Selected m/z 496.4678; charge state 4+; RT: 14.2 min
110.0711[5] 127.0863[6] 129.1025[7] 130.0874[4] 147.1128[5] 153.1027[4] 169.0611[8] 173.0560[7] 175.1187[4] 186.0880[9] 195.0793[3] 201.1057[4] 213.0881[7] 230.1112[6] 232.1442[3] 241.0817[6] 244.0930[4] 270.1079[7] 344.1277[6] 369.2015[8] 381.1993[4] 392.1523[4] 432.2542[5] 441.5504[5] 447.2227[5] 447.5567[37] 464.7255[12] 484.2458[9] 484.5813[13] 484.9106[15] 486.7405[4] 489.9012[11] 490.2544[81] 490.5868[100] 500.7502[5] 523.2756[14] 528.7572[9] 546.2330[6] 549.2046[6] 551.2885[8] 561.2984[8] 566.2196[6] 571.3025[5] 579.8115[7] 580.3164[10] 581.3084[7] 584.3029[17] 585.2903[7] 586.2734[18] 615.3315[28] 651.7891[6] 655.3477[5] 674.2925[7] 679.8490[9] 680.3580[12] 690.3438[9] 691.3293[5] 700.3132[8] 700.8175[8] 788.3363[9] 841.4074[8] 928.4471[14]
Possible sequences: {"GQGPDEPMDGASGENEHKK": "99%"}
Modified residues: none; Theoretical neutral mass: 1981.8436 Da; Taxon: Mus musculus; Residues whose order the peaks leave open: G1-Q2, G3-E6, G10-A11, G13-E14, N15-K18
Fragment assignments:
110.0711[5](H immonium) 127.0863[6](?) 129.1025[7](y1-H2O) 130.0874[4](y1-NH3) 147.1128[5](y1) 153.1027[4](?) 169.0611[8](b2-NH3) 173.0560[7](?) 175.1187[4](?) 186.0880[9](b2) 195.0793[3](?) 201.1057[4](?) 213.0881[7](?) 230.1112[6](?) 232.1442[3](?) 241.0817[6](?) 244.0930[4](?) 270.1079[7](?) 344.1277[6](?) 369.2015[8](?) 381.1993[4](?) 392.1523[4](?) 432.2542[5](?) 441.5504[5](?) 447.2227[5](?) 447.5567[37](?) 464.7255[12](y8 2+) 484.2458[9](?) 484.5813[13](?) 484.9106[15](?) 486.7405[4](?) 489.9012[11](?) 490.2544[81](?) 490.5868[100](?) 500.7502[5](?) 523.2756[14](?) 528.7572[9](y10 2+) 546.2330[6](?) 549.2046[6](?) 551.2885[8](?) 561.2984[8](?) 566.2196[6](b6-H2O) 571.3025[5](?) 579.8115[7](?) 580.3164[10](?) 581.3084[7](?) 584.3029[17](?) 585.2903[7](?) 586.2734[18](y11 2+) 615.3315[28](?) 651.7891[6](y12 2+) 655.3477[5](y5) 674.2925[7](?) 679.8490[9](?) 680.3580[12](?) 690.3438[9](?) 691.3293[5](?) 700.3132[8](y13 2+) 700.8175[8](y13 2+ 13C) 788.3363[9](?) 841.4074[8](y7) 928.4471[14](y8)

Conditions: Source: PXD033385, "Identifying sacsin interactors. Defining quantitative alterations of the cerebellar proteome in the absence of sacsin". Species listed for the study: Homo sapiens and Mus musculus. Sample details: strain: C57BL/6; material: cerebellum; genotype: Sacs knockout; extract: whole tissue lysate (8 M urea); method: Orbitrap Exploris 480. For digestion, trypsin was used. Ion dissociation was performed by HCD.